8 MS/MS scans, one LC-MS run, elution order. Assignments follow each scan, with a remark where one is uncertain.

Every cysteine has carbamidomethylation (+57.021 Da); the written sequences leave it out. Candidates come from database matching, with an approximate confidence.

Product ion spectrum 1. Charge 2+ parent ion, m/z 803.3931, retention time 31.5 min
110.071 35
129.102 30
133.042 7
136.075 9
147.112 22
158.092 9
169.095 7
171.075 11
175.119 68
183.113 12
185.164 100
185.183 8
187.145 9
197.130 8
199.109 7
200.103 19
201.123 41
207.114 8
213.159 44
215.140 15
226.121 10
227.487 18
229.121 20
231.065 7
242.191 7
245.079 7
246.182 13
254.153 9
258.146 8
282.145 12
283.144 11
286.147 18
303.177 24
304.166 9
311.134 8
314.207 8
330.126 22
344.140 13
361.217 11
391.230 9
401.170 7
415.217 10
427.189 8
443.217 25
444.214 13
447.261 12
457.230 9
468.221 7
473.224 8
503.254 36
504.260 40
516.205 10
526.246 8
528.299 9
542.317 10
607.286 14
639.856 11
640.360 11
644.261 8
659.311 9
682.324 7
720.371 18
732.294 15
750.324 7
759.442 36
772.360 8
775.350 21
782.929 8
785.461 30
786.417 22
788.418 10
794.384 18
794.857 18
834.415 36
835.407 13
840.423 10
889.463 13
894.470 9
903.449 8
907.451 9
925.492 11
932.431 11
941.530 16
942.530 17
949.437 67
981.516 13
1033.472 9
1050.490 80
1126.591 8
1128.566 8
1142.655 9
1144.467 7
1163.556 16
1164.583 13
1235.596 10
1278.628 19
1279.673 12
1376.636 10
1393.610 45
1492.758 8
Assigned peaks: 147.112 = y1 | 246.182 = y2 | 447.261 = y4 | 607.286 = y5 | 720.371 = y6 | 834.415 = y7 | 949.437 = y8 | 1050.490 = y9 | 1163.556 = y10 | 1393.610 = y12 | 213.159 = b2 | 443.217 = b4 | 772.360 = b7 | 129.102 = y1-H2O | 932.431 = y8-NH3 | 1033.472 = y9-NH3 | 185.164 = a2 | 415.217 = a4 | 794.384 = p-H2O^2 | 330.126 = internal VDD | 133.042 = immonium C(cam)
Top candidate: IVDDLTN[+0.9840]NLCNSVK (leaning) / IVDDLTNN[+0.9840]LCNSVK (doubtful)
The peaks do not settle the modification site.
Protein match: Collagen alpha-1(XII) chain (COL12A1, F1N401)
Protein's organism: Bos taurus
Precursor neutral mass: 1604.772 Da

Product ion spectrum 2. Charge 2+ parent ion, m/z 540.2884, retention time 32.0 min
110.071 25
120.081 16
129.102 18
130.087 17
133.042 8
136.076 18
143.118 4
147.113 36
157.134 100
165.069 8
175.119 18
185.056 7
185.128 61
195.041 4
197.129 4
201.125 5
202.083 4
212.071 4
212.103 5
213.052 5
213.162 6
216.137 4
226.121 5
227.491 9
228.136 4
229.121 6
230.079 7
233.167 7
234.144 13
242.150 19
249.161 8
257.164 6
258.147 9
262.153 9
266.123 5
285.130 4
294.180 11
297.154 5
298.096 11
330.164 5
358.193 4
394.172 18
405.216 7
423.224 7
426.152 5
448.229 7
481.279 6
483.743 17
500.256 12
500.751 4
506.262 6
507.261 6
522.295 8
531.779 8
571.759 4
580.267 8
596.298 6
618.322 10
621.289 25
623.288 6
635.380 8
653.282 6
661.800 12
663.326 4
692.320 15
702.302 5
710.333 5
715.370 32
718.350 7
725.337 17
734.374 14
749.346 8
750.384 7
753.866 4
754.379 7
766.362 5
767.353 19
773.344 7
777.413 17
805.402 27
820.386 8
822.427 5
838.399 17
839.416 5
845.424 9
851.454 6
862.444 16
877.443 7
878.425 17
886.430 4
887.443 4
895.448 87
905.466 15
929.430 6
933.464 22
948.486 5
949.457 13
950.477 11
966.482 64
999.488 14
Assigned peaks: 147.113 = y1 | 725.337 = y6 | 895.448 = y8 | 448.229 = y8^2 | 966.482 = y9 | 483.743 = y9^2 | 185.128 = b2 | 242.150 = b3 | 506.262 = b5 | 621.289 = b6 | 692.320 = b7 | 805.402 = b8 | 933.464 = b9 | 129.102 = y1-H2O | 130.087 = y1-NH3 | 258.147 = y2-NH3 | 877.443 = y8-H2O | 878.425 = y8-NH3 | 948.486 = y9-H2O | 949.457 = y9-NH3 | 157.134 = a2 | 777.413 = a8 | 905.466 = a9 | 531.779 = p-NH3^2
Top candidate: LAGLEDALQK plus a sodium ion in place of a proton (+21.982 Da), site not determined (fairly confident)
Precursor neutral mass: 1078.562 Da

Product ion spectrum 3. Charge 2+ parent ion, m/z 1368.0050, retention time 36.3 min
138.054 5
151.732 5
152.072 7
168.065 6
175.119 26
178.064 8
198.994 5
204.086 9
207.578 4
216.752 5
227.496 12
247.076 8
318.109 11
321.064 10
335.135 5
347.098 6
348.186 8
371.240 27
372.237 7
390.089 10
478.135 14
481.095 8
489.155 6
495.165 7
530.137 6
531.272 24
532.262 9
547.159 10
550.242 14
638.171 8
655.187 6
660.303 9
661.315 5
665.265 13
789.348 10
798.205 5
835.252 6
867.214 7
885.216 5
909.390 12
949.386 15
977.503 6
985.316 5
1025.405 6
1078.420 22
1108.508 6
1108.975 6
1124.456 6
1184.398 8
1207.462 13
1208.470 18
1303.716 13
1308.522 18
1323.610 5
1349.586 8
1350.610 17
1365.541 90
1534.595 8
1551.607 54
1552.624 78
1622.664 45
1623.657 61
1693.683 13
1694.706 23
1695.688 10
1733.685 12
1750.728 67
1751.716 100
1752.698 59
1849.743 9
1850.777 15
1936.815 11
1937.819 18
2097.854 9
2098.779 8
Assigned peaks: 175.119 = y1 | 371.240 = y3 | 531.272 = y4 | 660.303 = y5 | 789.348 = y6 | 949.386 = y7 | 1078.420 = y8 | 1207.462 = y9 | 1308.522 = y10 | 1365.541 = y11 | 1551.607 = y12 | 1622.664 = y13 | 1693.683 = y14 | 1750.728 = y15 | 1936.815 = y17 | 247.076 = b2 | 318.109 = b3 | 478.135 = b4 | 638.171 = b5 | 798.205 = b6 | 1534.595 = y12-NH3 | 1733.685 = y15-NH3 | 867.214 = b7-H2O | 481.095 = internal CCC | 1208.470 = y9 13C | 1623.657 = y13 13C | 1937.819 = y17 13C
Top candidate: MDACCCSVGAAWGTEECEECPVR via the M+1 peak (confident)
Mods: only the fixed ones
Calculated monoisotopic mass: 2733.0056 Da
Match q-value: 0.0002
Protein match: Fibrillin-1 (FBN1, P98133)
Protein's organism: Bos taurus
Precursor neutral mass: 2733.995 Da (M+1 peak)
Stretches of unproven order: M1-D2, S7-V8, P21-V22

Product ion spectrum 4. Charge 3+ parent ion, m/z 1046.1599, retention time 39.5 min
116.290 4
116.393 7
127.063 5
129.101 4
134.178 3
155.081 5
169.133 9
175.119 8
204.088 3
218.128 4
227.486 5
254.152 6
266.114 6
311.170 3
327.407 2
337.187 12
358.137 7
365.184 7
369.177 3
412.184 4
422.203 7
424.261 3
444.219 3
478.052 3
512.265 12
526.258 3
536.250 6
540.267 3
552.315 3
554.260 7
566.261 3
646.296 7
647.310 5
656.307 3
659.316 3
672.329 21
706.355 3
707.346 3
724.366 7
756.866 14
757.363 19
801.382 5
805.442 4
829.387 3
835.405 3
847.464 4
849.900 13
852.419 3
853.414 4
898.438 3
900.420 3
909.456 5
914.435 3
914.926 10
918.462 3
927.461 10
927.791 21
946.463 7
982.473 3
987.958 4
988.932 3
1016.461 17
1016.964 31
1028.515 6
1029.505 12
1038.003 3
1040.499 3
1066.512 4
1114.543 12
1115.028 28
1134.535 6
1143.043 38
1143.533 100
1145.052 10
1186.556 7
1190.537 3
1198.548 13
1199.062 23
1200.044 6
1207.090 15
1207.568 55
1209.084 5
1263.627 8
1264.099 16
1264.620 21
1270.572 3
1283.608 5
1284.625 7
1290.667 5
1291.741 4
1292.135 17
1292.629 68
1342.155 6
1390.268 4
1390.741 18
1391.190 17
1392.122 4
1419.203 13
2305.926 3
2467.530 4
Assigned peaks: 175.119 = y1 | 646.296 = y6 | 1186.556 = y12 | 756.866 = y15^2 | 849.900 = y17^2 | 914.435 = y18^2 | 987.958 = y19^2 | 1016.461 = y20^2 | 1114.543 = y22^2 | 1143.043 = y23^2 | 1263.627 = y25^2 | 1292.135 = y26^2 | 358.137 = b4 | 554.260 = b6 | 724.366 = b8 | 852.419 = b9 | 909.456 = b10 | 1134.535 = y23-NH3^2 | 1198.548 = y24-NH3^2 | 1283.608 = y26-NH3^2 | 536.250 = b6-H2O | 706.355 = b8-H2O | 707.346 = b8-NH3 | 835.405 = b9-NH3 | 1292.629 = b14-NH3 | 1040.499 = p-NH3^3 | 254.152 = internal GPV | 311.170 = internal GPVG | 552.315 = internal PVGLQG | 757.363 = y15^2 13C | 1016.964 = y20^2 13C
Top candidate: GDQGPVGLQGPVGFEGEP[+15.9949]GRP[+15.9949]GSP[+15.9949]GLP[+15.9949]GMP[+15.9949]GR (doubtful) / GDQGPVGLQGPVGFEGEP[+15.9949]GRP[+15.9949]GSP[+15.9949]GLP[+15.9949]GM[+15.9949]PGR (doubtful) / GDQGPVGLQGPVGFEGEP[+15.9949]GRP[+15.9949]GSP[+15.9949]GLPGM[+15.9949]P[+15.9949]GR (doubtful)
The peaks do not settle the modification site.
Precursor neutral mass: 3135.458 Da

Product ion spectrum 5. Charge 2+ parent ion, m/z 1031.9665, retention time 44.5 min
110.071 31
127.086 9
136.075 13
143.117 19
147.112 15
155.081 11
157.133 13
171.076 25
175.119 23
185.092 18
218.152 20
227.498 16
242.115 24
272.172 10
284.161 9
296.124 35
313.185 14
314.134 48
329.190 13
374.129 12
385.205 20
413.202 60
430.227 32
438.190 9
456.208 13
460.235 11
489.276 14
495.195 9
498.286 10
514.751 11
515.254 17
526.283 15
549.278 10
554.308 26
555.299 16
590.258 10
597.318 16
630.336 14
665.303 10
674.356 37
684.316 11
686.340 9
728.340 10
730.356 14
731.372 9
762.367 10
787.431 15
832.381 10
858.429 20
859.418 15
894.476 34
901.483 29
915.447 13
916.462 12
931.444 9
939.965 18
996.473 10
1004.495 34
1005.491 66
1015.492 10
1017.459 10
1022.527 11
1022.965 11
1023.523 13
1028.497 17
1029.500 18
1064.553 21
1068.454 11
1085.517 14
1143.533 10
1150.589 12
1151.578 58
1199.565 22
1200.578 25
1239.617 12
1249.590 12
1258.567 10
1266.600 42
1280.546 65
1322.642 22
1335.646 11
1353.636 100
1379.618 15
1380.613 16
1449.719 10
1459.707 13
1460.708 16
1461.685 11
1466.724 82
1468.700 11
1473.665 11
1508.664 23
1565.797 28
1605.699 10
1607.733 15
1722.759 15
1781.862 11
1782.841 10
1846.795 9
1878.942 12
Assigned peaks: 147.112 = y1 | 218.152 = y2 | 430.227 = y4 | 590.258 = y5 | 832.381 = y7 | 1280.546 = y11 | 1379.618 = y12 | 1508.664 = y13 | 1607.733 = y14 | 1722.759 = y15 | 155.081 = b2 | 242.115 = b3 | 456.208 = b5 | 684.316 = b7 | 1017.459 = b10 | 1473.665 = b14 | 413.202 = y4-NH3 | 438.190 = b5-H2O | 127.086 = a2 | 1022.965 = p-H2O^2 | 284.161 = internal PSV | 1380.613 = y12 13C
Top candidate: GPSVDVEVPDVDLECPDAK + a sodium ion in place of a proton (+21.982 Da) (site open) (fairly confident)
Protein match: AHNAK nucleoprotein (AHNAK, A0A3Q1NE82)
Protein's organism: Bos taurus
Precursor neutral mass: 2061.918 Da

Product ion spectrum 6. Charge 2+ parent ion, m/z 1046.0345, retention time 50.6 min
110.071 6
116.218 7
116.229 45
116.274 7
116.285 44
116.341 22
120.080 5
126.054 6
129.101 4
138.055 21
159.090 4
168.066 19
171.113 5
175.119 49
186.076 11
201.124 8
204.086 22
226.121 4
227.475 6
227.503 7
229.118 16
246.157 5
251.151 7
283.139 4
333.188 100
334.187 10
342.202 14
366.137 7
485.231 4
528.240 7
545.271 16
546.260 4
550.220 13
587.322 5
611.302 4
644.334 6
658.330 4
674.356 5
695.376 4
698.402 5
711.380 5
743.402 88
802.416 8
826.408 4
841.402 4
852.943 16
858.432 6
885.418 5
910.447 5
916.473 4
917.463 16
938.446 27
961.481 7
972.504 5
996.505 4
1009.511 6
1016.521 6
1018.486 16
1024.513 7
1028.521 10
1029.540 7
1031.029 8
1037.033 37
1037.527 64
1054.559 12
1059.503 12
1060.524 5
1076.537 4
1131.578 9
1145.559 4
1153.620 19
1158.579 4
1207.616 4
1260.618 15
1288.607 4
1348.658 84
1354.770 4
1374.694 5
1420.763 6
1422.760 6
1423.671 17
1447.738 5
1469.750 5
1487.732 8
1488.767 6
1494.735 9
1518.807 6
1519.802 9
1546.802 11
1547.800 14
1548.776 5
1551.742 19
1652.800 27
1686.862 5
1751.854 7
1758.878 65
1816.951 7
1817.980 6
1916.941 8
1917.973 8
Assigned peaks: 175.119 = y1 | 246.157 = y2 | 333.188 = y3 | 545.271 = y5 | 644.334 = y6 | 743.402 = y7 | 858.432 = y8 | 1054.559 = y10 | 1153.620 = y11 | 917.463 = y17^2 | 996.505 = y19^2 | 171.113 = b2 | 938.446 = b9 | 1037.527 = b10 | 1348.658 = b13 | 1447.738 = b14 | 1546.802 = b15 | 1758.878 = b17 | 1916.941 = b19 | 528.240 = y5-NH3 | 841.402 = y8-NH3 | 910.447 = a9 | 1518.807 = a15 | 1037.033 = p-H2O^2 | 201.124 = internal SI | 229.118 = internal EV | 342.202 = internal LEV | 1519.802 = a15 13C | 1547.800 = b15 13C
Top candidate: VASESISLEVPVDVVPDSAR, carrying a sodium ion in place of a proton (+21.982 Da) at an undetermined site (fairly confident)
Protein match: Alpha-2-macroglobulin like 1 (A2ML1, F1MB32)
Protein's organism: Bos taurus
Precursor neutral mass: 2090.054 Da

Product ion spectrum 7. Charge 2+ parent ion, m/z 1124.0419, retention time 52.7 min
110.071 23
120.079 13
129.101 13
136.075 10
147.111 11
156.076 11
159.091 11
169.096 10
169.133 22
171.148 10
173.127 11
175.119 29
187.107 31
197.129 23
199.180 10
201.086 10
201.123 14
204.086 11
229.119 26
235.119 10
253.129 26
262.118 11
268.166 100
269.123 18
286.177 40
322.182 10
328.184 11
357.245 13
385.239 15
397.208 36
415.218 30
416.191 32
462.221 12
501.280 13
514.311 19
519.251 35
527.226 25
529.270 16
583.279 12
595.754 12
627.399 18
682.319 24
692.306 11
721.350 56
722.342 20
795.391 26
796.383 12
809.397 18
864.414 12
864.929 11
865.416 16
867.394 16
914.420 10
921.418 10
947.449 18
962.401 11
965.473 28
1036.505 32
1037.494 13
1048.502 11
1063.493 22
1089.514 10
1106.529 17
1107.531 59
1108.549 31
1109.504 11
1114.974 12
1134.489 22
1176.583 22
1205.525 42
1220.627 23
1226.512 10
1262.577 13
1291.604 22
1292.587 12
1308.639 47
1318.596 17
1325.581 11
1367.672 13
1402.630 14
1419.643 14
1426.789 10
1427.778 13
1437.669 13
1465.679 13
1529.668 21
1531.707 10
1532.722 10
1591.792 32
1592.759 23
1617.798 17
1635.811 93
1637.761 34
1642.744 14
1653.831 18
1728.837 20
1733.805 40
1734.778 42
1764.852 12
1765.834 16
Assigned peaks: 175.119 = y1 | 519.251 = y5 | 682.319 = y6 | 795.391 = y7 | 962.401 = y8 | 1134.489 = y10 | 1205.525 = y11 | 1318.596 = y12 | 1465.679 = y13 | 1733.805 = y16 | 867.394 = y16^2 | 187.107 = b2 | 286.177 = b3 | 385.239 = b4 | 1728.837 = b16 | 864.414 = y8-H3PO4 | 965.473 = y9-H3PO4 | 1036.505 = y10-H3PO4 | 1107.531 = y11-H3PO4 | 1220.627 = y12-H3PO4 | 1367.672 = y13-H3PO4 | 1635.811 = y16-H3PO4 | 1764.852 = y17-H3PO4 | 169.096 = b2-H2O | 268.166 = b3-H2O | 269.123 = internal PGN | 415.218 = internal SVVE | 120.079 = immonium F | 136.075 = immonium Y
Top candidate: VSVVEPGNFIAATS[+79.9663]LYGGTER (confident)
Mods: phosphorylation on S14
Calculated monoisotopic mass: 2246.0620 Da
Precursor error: +3.2 ppm
Protein match: D-beta-hydroxybutyrate dehydrogenase, mitochondrial (BDH1, Q02337)
Protein's organism: Bos taurus
Precursor neutral mass: 2246.069 Da
Stretches of unproven order: V1-S2, P6-N8, A12-T13, G17-E20

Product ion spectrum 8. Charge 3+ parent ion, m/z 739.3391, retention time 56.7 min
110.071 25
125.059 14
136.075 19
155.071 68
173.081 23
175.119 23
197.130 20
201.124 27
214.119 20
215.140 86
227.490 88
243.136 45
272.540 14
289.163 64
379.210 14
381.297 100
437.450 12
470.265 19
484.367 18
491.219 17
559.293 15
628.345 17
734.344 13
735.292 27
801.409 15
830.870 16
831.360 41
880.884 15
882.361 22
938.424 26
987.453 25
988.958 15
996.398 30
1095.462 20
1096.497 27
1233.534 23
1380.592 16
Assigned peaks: nothing assigned
Top candidate: no peptide assigned
Precursor neutral mass: 2214.995 Da

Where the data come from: The sample was obtained from Bos taurus. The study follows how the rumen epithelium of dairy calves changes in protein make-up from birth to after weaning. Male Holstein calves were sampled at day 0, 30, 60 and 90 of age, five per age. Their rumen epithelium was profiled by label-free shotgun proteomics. Experimental condition: strain: Holstein; material: rumen epithelium. Proteins were cut into peptides with trypsin. Data were collected with HCD fragmentation on Q Exactive HF.